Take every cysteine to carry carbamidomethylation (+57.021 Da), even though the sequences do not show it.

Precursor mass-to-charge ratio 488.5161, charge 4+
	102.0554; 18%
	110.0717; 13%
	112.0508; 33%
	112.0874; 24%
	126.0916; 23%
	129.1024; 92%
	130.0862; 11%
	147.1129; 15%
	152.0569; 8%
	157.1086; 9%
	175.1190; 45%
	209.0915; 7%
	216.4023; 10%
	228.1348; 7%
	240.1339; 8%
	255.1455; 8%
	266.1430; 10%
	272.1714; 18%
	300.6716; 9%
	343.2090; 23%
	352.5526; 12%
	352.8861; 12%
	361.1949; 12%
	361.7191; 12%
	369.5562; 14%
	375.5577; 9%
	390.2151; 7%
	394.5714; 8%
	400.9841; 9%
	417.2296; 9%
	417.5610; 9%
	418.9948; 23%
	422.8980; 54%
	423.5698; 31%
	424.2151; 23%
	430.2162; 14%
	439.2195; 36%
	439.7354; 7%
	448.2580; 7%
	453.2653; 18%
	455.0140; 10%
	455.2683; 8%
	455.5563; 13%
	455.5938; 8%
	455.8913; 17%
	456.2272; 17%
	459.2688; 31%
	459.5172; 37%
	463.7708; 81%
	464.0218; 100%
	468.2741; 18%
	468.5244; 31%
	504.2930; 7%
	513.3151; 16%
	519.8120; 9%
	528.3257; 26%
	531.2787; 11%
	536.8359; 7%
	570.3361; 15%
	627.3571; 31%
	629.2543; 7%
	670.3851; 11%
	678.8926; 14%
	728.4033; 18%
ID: not identified

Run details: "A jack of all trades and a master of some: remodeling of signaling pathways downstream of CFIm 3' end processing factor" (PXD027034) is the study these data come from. The sample was prepared from Homo sapiens. The sample: material: cultured cells (cell line). Instrument of acquisition: Q Exactive HF.